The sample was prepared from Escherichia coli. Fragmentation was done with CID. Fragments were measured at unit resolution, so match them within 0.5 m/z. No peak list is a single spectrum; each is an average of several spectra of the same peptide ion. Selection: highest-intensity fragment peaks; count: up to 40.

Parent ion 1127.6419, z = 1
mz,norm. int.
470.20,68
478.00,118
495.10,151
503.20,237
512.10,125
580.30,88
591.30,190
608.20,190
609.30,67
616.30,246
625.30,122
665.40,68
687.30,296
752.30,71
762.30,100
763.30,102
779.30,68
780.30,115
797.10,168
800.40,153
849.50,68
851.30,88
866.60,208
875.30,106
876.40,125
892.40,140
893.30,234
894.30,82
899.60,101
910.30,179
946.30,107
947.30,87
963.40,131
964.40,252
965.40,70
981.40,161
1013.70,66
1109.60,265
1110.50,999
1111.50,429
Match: NNVLALGDLAK (0.99)
Modifications: none
Elemental formula: C49H86N14O16
Calculated mass: 1126.6346 Da
Source protein: Probable hydrolase YcaC (ycaC, P21367)
Position in protein: 38-48
Order not fixed by the main ion series: N1-V3, G7-A10
Labelled peaks:
y5	503.20
y6	616.30
y7	687.30
y8	800.40
b5	512.10
b6	625.30
b10	981.40
b8-H2O	779.30
b9-H2O	892.40
b10-H2O	963.40
precursor-H2O	1109.60
precursor-NH3	1110.50